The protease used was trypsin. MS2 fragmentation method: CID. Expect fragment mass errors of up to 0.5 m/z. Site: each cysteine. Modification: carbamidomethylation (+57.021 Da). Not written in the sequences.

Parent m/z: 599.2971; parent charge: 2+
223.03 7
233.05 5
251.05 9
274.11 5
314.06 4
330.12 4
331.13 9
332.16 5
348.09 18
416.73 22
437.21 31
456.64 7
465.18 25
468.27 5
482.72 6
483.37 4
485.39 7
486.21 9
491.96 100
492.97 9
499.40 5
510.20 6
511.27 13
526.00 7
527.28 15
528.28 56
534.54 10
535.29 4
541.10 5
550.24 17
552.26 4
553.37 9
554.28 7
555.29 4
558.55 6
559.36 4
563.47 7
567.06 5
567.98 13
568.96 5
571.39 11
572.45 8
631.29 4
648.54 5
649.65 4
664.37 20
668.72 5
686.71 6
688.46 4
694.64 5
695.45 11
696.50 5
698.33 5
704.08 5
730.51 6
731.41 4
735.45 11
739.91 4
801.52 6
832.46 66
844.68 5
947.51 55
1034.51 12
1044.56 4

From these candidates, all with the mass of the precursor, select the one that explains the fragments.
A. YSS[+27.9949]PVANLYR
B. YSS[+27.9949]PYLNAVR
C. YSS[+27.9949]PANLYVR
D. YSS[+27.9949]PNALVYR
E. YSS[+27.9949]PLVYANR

Answer: C (YSS[+27.9949]PANLYVR). In terms of matched b and y ions, the counts are 6 for A, 8 for B, 12 for C, 9 for D and 6 for E.

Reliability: probable
Annotated peaks:
y2: 274.11
y3: 437.21
y4: 550.24
y5: 664.37
y6: 735.45
y7: 832.46
y7(2+): 416.73
y8: 947.51
y9: 1034.51
b2: 251.05
b2-H2O: 233.05
b3-H2O: 348.09
b6-NH3: 631.29
a2: 223.03